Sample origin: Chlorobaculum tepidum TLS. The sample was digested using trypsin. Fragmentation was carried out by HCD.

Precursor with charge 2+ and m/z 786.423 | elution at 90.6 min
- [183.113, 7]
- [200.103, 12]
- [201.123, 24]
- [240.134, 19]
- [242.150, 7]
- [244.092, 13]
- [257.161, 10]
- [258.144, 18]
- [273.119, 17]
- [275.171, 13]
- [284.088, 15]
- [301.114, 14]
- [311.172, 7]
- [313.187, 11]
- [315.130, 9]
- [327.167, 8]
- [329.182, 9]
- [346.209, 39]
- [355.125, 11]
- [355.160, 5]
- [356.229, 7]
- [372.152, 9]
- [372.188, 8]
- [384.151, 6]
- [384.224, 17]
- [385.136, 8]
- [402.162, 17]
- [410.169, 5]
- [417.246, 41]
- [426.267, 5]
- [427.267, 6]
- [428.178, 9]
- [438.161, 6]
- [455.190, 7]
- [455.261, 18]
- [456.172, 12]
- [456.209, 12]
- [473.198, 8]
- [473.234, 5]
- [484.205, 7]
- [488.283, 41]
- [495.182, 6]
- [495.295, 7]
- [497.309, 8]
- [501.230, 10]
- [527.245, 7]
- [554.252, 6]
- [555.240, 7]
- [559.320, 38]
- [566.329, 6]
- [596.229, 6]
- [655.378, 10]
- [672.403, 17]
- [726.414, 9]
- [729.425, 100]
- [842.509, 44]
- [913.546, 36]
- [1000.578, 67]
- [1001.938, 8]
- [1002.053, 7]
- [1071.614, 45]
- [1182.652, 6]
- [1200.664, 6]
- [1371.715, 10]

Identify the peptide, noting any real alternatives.
1. VTGNEASAIGLAAAAQK | very strong, 99%

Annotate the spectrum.
183.113 = b(2)-H2O+; 200.103 = int(AQ); 201.123 = b(2)+; 240.134 = b(3)-H2O+; 242.150 = int(AIG); 244.092 = int(NE); 257.161 = y(2)-H2O+; 258.144 = b(3)+; 273.119 = int(TGN); 275.171 = y(2)+; 301.114 = int(GNE); 313.187 = int(GLAA); 315.130 = int(NEA); 329.182 = y(3)-NH3+; 346.209 = y(3)+; 355.160 = b(4)-NH3+; 372.152 = int(GNEA); 372.188 = b(4)+; 402.162 = int(TGNE); 417.246 = y(4)+; 473.234 = a(5)+; 484.205 = b(5)-NH3+; 488.283 = y(5)+; 501.230 = b(5)+; 554.252 = b(6)-H2O+; 555.240 = b(6)-NH3+; 559.320 = y(6)+; 655.378 = y(7)-NH3+; 672.403 = y(7)+; 729.425 = y(8)+; 842.509 = y(9)+; 913.546 = y(10)+; 1000.578 = y(11)+; 1071.614 = y(12)+; 1182.652 = y(13)-H2O+; 1200.664 = y(13)+; 1371.715 = y(15)+